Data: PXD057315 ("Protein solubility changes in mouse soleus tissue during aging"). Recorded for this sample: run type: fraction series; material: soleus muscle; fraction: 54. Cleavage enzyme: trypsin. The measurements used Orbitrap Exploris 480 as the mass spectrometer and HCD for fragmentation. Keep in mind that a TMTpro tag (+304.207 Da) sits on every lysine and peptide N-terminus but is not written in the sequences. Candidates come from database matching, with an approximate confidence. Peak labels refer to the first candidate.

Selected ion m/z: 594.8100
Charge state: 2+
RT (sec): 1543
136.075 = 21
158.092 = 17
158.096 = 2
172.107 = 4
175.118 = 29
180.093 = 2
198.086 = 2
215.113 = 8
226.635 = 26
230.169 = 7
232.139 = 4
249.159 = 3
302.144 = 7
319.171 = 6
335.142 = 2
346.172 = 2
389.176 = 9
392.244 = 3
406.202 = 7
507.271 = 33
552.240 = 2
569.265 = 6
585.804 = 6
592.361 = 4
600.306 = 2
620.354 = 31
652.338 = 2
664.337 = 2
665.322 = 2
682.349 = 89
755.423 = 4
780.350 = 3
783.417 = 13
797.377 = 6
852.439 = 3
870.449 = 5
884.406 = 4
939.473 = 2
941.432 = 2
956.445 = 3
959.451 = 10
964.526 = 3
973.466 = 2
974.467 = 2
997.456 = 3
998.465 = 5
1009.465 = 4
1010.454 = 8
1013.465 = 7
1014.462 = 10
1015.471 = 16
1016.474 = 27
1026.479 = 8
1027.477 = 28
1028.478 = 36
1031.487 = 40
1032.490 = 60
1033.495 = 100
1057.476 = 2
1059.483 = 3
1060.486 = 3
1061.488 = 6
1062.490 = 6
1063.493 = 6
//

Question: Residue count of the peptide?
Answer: Peptide length = 8 residues.

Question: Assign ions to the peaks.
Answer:
136.075 → Y immonium
158.092 → y1-NH3
175.118 → y1
215.113 → y2-NH3
232.139 → y2
302.144 → y3-NH3
319.171 → y3
389.176 → y4-NH3
392.244 → b1
406.202 → y4
507.271 → b2
552.240 → y5-NH3
569.265 → y5
585.804 → p-H2O++
592.361 → a3
620.354 → b3
664.337 → y6-H2O
665.322 → y6-NH3
682.349 → y6
755.423 → a4
780.350 → y7-NH3
783.417 → b4
797.377 → y7
852.439 → b5-H2O
870.449 → b5
939.473 → b6-H2O

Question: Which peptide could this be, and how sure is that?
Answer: SDLYSSGR
Match probability: 99%

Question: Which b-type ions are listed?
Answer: b1, b2, b3, b4 and b5.